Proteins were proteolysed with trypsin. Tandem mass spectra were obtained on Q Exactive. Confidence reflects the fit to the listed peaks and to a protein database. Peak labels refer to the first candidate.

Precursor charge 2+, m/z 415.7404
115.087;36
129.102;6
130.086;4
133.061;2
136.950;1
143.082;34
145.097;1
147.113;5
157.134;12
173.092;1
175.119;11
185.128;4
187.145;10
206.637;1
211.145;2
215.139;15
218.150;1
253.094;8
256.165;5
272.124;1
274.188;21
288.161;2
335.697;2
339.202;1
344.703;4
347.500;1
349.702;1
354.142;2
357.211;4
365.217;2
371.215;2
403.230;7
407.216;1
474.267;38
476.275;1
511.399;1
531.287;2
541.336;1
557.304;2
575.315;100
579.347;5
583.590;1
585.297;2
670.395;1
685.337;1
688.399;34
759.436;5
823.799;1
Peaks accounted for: 175.119 [y1 +R], 274.188 [y2 +V], 403.230 [y3 +E], 474.267 [y4 +A], 575.315 [y5 +T], 288.161 [y5^2], 688.399 [y6 +I], 344.703 [y6^2], 759.436 [y7 +A], 143.082 [b2 +AA], 256.165 [b3 +I], 357.211 [b4 +T], 670.395 [y6-H2O], 335.697 [y6-H2O^2], 371.215 [y7-H2O^2], 339.202 [b4-H2O], 115.087 [a2], 145.097 [int TA-CO], 157.134 [int AI-CO], 173.092 [int TA], 185.128 [int AI], 187.145 [int IT-CO], 215.139 [int IT]
Best candidate: AAITAEVR
Conf.: 99%
PTMs: none | Chemical formula: C35H63N11O12 | Calculated mass: 829.4658 Da | Bonds covered: 7 of 7 | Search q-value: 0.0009 | Measured neutral mass: 829.466 Da